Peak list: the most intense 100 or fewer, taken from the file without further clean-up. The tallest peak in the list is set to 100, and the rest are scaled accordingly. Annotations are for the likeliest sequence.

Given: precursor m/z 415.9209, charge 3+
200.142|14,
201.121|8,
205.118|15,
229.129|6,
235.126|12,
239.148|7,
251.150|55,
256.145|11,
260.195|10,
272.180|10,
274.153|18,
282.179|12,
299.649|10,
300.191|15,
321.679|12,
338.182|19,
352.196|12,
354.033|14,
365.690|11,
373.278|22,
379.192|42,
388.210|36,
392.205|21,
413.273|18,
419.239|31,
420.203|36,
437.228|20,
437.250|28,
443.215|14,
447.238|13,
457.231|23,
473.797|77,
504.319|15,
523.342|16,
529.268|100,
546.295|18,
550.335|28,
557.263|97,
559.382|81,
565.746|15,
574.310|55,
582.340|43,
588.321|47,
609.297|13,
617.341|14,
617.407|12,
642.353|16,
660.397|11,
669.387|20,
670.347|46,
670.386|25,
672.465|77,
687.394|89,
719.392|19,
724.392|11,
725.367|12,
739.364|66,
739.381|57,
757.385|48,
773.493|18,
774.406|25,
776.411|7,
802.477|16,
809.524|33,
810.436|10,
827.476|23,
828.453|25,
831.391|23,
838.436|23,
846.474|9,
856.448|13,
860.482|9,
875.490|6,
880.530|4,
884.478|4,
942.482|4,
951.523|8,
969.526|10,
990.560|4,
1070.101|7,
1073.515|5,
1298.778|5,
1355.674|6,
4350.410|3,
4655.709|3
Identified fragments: 260.195 [y2], 272.180 [a2], 373.278 [y3], 437.228 [b3], 473.797 [y8++], 550.335 [b9++], 559.382 [y5], 672.465 [y6], 774.406 [b6], 809.524 [y7]
Best candidate: WLHHLSVLLK
Conf.: 0.99
Modified residues: none
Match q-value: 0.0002
Protein's organism: Mus musculus
Measured neutral mass: 1244.741 Da

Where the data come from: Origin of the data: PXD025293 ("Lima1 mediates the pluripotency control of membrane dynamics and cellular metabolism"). In terms of species, the sample is from Mus musculus. Experimental condition: treatment: proximity-dependent biotinylation of Lima1 interactors; extract: anti-biotin antibody enrichment of biotinylated peptides. The protease used was trypsin. MS used: timsTOF Pro. Note that fragments of known charge are reported as if singly charged.